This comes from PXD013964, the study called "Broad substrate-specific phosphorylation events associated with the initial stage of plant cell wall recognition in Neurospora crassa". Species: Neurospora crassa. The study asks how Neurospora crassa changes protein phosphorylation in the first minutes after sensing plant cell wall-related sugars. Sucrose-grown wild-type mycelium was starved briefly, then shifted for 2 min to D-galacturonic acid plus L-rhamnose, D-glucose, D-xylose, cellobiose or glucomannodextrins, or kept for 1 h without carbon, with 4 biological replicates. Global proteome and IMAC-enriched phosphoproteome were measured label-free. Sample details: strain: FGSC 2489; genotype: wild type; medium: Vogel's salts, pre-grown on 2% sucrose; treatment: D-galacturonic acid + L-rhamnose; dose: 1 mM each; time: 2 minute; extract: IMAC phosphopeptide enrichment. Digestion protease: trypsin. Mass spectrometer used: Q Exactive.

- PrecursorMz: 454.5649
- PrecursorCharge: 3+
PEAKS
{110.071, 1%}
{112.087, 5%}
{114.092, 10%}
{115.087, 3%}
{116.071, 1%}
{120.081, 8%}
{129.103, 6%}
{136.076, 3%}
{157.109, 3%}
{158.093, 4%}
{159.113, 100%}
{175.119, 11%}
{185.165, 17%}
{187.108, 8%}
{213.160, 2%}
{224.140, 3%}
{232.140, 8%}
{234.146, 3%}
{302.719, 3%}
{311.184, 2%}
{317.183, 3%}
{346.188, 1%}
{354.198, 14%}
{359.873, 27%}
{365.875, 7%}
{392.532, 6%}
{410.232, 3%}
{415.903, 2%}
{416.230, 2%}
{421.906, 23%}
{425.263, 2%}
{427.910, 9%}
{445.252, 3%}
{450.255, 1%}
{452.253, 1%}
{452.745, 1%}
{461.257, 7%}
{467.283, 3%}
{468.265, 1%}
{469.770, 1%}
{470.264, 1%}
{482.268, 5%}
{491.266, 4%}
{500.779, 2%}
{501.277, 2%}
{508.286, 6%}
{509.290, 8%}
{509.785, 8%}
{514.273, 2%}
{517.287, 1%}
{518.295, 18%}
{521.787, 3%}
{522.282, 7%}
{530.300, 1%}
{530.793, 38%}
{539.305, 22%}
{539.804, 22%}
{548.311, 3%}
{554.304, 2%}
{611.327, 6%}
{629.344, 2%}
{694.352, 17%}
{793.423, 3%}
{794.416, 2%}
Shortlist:
#1 SVPGRRPS(+79.97)VNGR - high
PTMs: phosphorylation on S8; Formula: C52H93N22O19P; Mass error: +0.3 ppm; Bond coverage: 4 of 11; Protein's organism: Neurospora crassa; Residues whose order the peaks leave open: S1-V2, P3-S8, V9-N10
Explained peaks: 175.119 y1 +R, 232.140 y2 +G, 445.252 y4 +VN, 392.532 y10+++, 187.108 b2 +SV, 157.109 y1-H2O, 158.093 y1-NH3, 514.273 y5-H3PO4, 611.327 y6-H3PO4, 539.305 y10-H3PO4++, 410.232 b8-H3PO4++, 159.113 a2, 421.906 p-H3PO4+++, 311.184 int. PGR, 467.283 int. PGRR, 112.087 imm(R-NH3), 539.804 y10-H3PO4++ isotope